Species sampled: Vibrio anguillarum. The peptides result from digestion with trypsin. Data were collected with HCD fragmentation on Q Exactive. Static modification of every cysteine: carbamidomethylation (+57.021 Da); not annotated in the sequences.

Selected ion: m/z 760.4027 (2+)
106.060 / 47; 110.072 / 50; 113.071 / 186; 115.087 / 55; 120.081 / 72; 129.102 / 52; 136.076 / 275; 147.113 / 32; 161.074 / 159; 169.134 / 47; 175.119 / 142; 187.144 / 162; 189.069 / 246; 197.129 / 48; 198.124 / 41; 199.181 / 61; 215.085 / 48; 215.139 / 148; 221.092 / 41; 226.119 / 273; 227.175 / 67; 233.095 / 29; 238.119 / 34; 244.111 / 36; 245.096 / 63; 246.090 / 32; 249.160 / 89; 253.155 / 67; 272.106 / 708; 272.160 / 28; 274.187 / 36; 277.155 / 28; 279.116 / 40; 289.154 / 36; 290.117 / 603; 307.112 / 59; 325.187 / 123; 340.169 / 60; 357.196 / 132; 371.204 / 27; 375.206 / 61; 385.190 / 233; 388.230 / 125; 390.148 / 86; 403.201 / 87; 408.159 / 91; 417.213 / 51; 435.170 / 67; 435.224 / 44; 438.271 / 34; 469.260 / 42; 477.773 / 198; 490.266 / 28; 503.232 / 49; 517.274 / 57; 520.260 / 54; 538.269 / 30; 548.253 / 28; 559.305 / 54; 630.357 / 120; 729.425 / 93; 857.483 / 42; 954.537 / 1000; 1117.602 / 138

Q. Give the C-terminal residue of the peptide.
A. It is arginine (R).

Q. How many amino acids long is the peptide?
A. 13 amino acid residues.

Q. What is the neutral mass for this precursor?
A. A neutral mass of 1518.791 Da follows from (m/z − 1.00728) × 2.

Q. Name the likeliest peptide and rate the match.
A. GMTLYPQVLENVR
Certainty: 0.99

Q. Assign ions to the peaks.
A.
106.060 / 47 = ?; 110.072 / 50 = ?; 113.071 / 186 = ?; 115.087 / 55 = ?; 120.081 / 72 = ?; 129.102 / 52 = ?; 136.076 / 275 = imm(Y); 147.113 / 32 = ?; 161.074 / 159 = a2; 169.134 / 47 = ?; 175.119 / 142 = y1; 187.144 / 162 = int. TL-CO; 189.069 / 246 = b2; 197.129 / 48 = int. TL-H2O; 198.124 / 41 = int. PQ-CO; 199.181 / 61 = ?; 215.085 / 48 = int. MT-H2O; 215.139 / 148 = int. TL; 221.092 / 41 = ?; 226.119 / 273 = int. PQ; 227.175 / 67 = ?; 233.095 / 29 = int. MT; 238.119 / 34 = ?; 244.111 / 36 = ?; 245.096 / 63 = ?; 246.090 / 32 = ?; 249.160 / 89 = int. LY-CO; 253.155 / 67 = ?; 272.106 / 708 = b3-H2O; 272.160 / 28 = ?; 274.187 / 36 = y2; 277.155 / 28 = int. LY; 279.116 / 40 = ?; 289.154 / 36 = ?; 290.117 / 603 = b3; 307.112 / 59 = ?; 325.187 / 123 = int. PQV; 340.169 / 60 = ?; 357.196 / 132 = ?; 371.204 / 27 = y3-NH3; 375.206 / 61 = a4; 385.190 / 233 = b4-H2O; 388.230 / 125 = y3; 390.148 / 86 = ?; 403.201 / 87 = b4; 408.159 / 91 = ?; 417.213 / 51 = ?; 435.170 / 67 = ?; 435.224 / 44 = ?; 438.271 / 34 = int. PQVL; 469.260 / 42 = y8-NH3++; 477.773 / 198 = y8++; 490.266 / 28 = ?; 503.232 / 49 = ?; 517.274 / 57 = y4; 520.260 / 54 = ?; 538.269 / 30 = ?; 548.253 / 28 = b5-H2O; 559.305 / 54 = y9++; 630.357 / 120 = y5; 729.425 / 93 = y6; 857.483 / 42 = y7; 954.537 / 1000 = y8; 1117.602 / 138 = y9